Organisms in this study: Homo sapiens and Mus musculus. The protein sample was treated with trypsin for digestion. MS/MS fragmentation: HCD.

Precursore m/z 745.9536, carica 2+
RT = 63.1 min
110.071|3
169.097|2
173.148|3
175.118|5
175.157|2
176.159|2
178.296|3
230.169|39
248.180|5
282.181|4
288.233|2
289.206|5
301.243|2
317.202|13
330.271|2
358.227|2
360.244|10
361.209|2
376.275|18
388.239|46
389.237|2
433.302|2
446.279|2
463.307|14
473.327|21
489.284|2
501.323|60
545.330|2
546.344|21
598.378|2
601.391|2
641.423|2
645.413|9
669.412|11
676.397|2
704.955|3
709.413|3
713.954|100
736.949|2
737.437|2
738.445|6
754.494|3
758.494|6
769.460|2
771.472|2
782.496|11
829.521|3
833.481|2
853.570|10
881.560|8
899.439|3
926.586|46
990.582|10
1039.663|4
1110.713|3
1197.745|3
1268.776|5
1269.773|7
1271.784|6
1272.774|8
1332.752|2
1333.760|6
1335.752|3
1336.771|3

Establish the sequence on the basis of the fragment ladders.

Given a precursor m/z of 745.9536 and a charge of 2+, the neutral mass equals 1489.893 Da.

y series (read from the C-terminus; start 19.018, water plus a proton):
y1 376.275: +357.257 = K(+229.16)
y2 463.307: +87.032 = S
y4 709.413: +246.106 = maybe M(+15.99) + V; order not shown
y(n) 990.582: +281.169 = a gap that this step does not resolve
From the last y ion to the whole peptide (MH+): 500.32 = a gap that this step does not resolve

With a proton (1.007) as the starting point, the b ladder from the N-terminus reads:
b1 317.202: +316.195 = S with the terminal +229.16
b2 388.239: +71.037 = A
b3 501.323: +113.084 = L/I
b4 598.378: +97.055 = P
b5 669.412: +71.034 = A
b6 782.496: +113.084 = L/I
b7 881.560: +99.064 = V
Last b ion to MH+ minus water: 591.33 = a gap that this step does not resolve

b 881.560 plus y 463.307 differs from the neutral mass plus two protons by 147.04 = M(+15.99)

The spectrum is assigned to [TMT6plex]-SALPALVM[Oxidation]SK[TMT6plex], calculated mass 1489.894 Da. Caveat: nothing in these steps tells L from I.

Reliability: 99%
Fragment matches: 376.28 (y(1)) | 463.31 (y(2)) | 709.41 (y(4)) | 990.58 (y(7)) | 317.20 (b(1)) | 388.24 (b(2)) | 501.32 (b(3)) | 598.38 (b(4)) | 669.41 (b(5)) | 782.50 (b(6)) | 881.56 (b(7)) | 446.28 (y(2)-NH3) | 546.34 (y(3)-CH4SO) | 645.41 (y(4)-CH4SO) | 758.49 (y(5)-CH4SO) | 926.59 (y(7)-CH4SO) | 1039.66 (y(8)-CH4SO) | 1110.71 (y(9)-CH4SO) | 289.21 (a(1)) | 360.24 (a(2)) | 473.33 (a(3)) | 853.57 (a(7)) | 713.95 (precursor-CH4SO++) | 736.95 (precursor-H2O++) | 737.44 (precursor-NH3++) | 169.10 (int PA) | 282.18 (int ALP) | 230.17 (intact tag)